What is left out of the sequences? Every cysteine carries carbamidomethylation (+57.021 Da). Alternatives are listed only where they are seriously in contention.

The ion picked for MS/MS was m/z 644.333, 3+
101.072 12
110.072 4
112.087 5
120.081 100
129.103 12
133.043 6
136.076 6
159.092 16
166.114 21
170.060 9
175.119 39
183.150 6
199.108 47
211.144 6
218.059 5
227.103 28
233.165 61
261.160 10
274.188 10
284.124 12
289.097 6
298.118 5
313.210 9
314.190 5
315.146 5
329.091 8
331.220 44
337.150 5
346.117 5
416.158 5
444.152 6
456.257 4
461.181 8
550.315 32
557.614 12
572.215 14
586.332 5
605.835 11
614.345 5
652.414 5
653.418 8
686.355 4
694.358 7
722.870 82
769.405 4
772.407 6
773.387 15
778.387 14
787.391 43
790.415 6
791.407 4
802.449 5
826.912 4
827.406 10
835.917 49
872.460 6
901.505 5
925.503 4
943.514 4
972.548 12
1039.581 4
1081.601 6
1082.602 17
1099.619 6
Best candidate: FLPEGCQPLVSSAVDRR (confidence 99%)
Modified residues: only the fixed ones
Molecular formula: C83H135N25O26S
Theoretical neutral mass: 1929.9731 Da
Source protein: Trem-like transcript 1 protein (TREML1, Q86YW5)
Taxon: Homo sapiens
Neutral mass: 1929.977 Da
Peak labels:
  175.119 y1
  331.220 y2
  166.114 y2++
  790.415 y7
  1099.619 y10
  550.315 y10++
  614.345 y11++
  694.358 y12++
  722.870 y13++
  787.391 y14++
  835.917 y15++
  557.614 y15+++
  261.160 b2
  313.210 y2-H2O
  314.190 y2-NH3
  686.355 y6-NH3
  772.407 y7-H2O
  773.387 y7-NH3
  872.460 y8-NH3
  1081.601 y10-H2O
  1082.602 y10-NH3
  605.835 y11-NH3++
  778.387 y14-H2O++
  826.912 y15-H2O++
  827.406 y15-NH3++
  233.165 a2
  183.150 int LP-CO
  199.108 int PE-CO
  211.144 int LP
  218.059 int GC
  227.103 int PE
  284.124 int PEG
  289.097 int CQ
  346.117 int GCQ
  444.152 int PEGC
  572.215 int PEGCQ
  101.072 imm(Q)
  112.087 imm(R-NH3)
  120.081 imm(F)
  133.043 imm(C(cam))

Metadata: Derived from Homo sapiens. The sample: material: PBMC supernatant (secretome). Digestion: trypsin. Fragmented by HCD.